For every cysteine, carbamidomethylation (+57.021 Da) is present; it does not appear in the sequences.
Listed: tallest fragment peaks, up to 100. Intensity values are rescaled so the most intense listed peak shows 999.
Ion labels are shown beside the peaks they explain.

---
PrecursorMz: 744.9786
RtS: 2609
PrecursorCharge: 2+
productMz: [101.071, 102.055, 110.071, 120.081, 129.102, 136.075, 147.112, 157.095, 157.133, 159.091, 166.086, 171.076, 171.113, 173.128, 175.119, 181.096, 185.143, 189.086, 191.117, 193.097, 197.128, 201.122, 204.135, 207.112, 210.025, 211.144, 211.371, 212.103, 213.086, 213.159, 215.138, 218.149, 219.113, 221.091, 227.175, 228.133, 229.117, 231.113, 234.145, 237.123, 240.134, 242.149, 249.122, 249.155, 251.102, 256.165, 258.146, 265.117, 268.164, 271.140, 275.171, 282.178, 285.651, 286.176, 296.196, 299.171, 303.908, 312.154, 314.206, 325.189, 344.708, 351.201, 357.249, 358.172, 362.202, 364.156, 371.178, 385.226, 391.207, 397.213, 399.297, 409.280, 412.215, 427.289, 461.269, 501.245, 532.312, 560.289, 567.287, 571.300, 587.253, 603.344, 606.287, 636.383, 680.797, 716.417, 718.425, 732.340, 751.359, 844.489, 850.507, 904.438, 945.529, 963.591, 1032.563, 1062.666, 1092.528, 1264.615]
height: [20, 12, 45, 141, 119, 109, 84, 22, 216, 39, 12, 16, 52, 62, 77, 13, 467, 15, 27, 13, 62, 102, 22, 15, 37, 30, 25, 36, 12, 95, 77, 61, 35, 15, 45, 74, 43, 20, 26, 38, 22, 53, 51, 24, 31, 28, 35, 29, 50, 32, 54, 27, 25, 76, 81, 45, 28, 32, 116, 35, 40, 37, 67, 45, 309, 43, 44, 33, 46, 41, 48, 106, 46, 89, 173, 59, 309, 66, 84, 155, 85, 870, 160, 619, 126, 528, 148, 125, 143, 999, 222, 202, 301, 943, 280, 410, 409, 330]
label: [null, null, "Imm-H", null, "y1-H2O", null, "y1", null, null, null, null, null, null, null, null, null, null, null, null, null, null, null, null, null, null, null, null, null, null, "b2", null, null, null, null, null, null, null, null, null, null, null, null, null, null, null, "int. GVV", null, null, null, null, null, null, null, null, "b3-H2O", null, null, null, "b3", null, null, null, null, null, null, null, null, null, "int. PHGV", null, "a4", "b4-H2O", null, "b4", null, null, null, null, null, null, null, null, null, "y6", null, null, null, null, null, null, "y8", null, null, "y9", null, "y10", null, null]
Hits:
* VLTLVLTLPHGVVK - almost certain, 98%
Modified residues: none
Elemental formula: C71H125N17O17
Mass error: -0.9 ppm
Explained intensity: 25%
Source protein: Peptidase M20 dimerisation domain-containing protein (PPAR00522_LOCUS15476, A0A7S0VFN2)
Position in protein: 102-115
Observed mass: 1487.943 Da
Residues the ladder does not order: V1-L2, T7-L8, P9-V13

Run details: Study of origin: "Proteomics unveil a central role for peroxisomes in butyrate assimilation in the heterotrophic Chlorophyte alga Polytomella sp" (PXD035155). The biological material was derived from Polytomella sp. SAG 198.80. Sample conditions: strain: SAG 198.80; material: cells; medium: HBP medium with butyrate (1 gC/L); time: exponential growth phase. enzyme=trypsin. The mass spectrometer used for acquisition was Q Exactive HF.